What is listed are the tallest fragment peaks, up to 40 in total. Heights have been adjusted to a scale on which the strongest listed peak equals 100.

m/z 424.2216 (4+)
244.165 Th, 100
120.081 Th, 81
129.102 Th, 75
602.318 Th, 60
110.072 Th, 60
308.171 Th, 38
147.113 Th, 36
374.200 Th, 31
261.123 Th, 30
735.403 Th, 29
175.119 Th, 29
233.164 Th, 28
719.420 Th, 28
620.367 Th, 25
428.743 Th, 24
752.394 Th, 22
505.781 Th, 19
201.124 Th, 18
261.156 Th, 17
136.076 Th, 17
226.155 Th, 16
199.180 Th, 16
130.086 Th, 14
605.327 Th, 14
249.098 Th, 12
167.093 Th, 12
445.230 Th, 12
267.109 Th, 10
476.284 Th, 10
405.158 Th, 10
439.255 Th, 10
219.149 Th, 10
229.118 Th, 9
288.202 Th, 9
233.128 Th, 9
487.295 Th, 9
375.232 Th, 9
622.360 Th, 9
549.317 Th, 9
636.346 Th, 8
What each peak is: 110.072 -> Imm-H; 120.081 -> Imm-F; 175.119 -> y_1; 288.202 -> y_2; 308.171 -> b_2; 375.232 -> y_3; 445.230 -> y_7(2+); 476.284 -> y_4; 605.327 -> y_5; 752.394 -> y_6
Peptide candidates:
- (+57.02)-LHPSALEHFETSLR (tentative, 50%)
- LH(+57.02)PSALEHFETSLR (doubtful, 20%)
The doubt is over which residue is modified.

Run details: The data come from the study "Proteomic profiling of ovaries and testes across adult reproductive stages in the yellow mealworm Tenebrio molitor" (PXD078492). Sample origin: Tenebrio molitor. Gonad proteins digested to peptides; EASY-nLC 1200 with C18 trap and 15 cm analytical column, 120-min gradient, Q Exactive HF, data-dependent acquisition. Conditions of this sample: material: ovary; time: 1 days post-eclosion. Enzymatic digestion was performed using trypsin. Instrument = Q Exactive HF; fragmentation = HCD.